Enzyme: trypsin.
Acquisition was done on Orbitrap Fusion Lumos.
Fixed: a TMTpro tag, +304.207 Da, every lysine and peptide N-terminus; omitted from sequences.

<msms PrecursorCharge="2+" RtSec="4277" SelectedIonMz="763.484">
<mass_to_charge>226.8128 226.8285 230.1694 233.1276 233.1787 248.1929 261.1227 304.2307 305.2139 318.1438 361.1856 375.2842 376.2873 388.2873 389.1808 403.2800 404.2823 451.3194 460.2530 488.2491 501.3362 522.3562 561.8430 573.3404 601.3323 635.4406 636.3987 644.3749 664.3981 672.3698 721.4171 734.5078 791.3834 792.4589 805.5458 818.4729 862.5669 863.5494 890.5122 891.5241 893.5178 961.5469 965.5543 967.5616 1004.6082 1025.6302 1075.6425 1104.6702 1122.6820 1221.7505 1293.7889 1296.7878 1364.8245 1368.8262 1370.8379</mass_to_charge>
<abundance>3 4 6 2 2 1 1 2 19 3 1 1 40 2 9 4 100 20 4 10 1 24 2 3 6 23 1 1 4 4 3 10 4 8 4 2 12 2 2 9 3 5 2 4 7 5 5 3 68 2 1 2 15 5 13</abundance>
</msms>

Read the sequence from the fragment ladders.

For precursor m/z 763.484 and charge 2+: neutral mass 1524.953 Da.

From a start of water plus a proton (19.018), the y ions read from the C-terminal end:
y1 451.3194: +432.3016 = K(+304.21)
y2 522.3562: +71.0368 = A
y3 635.4406: +113.0844 = L/I
y4 734.5078: +99.0672 = V
y5 805.5458: +71.0380 = A
y6 862.5669: +57.0211 = G
y7 1025.6302: +163.0633 = Y
y8 1122.6820: +97.0518 = P
What is left from the last y ion to MH+: 403.28 = V with the terminal +304.21

The b ladder begins at 1.007 (a proton) and is read from the N-terminus:
b1 404.2823: +403.2750 = V with the terminal +304.21
b2 501.3362: +97.0539 = P
b3 664.3981: +163.0619 = Y
b4 721.4171: +57.0190 = G
b5 792.4589: +71.0418 = A
b6 891.5241: +99.0652 = V
b7 1004.6082: +113.0841 = L/I
b8 1075.6425: +71.0343 = A
From the final b ion to the full peptide (MH+, water subtracted): 432.31 = K(+304.21)

Sequence matched: VPYGAVLAK (theoretical mass 1524.952 Da). The steps do not tell L from I, so the letters chosen there are not shown by the ladders.

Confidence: 99%
Peak annotations:
451.3194,y1
522.3562,y2
635.4406,y3
734.5078,y4
805.5458,y5
403.2800,y5 2+
862.5669,y6
1025.6302,y7
1122.6820,y8
561.8430,y8 2+
404.2823,b1
501.3362,b2
664.3981,b3
721.4171,b4
792.4589,b5
891.5241,b6
1004.6082,b7
1075.6425,b8
376.2873,a1
636.3987,a3
233.1276,int(PY-CO)
261.1227,int(PY)
318.1438,int(PYG)
389.1808,int(PYGA)
488.2491,int(PYGAV)
601.3323,int(PYGAVL)
305.2139,cleaved tag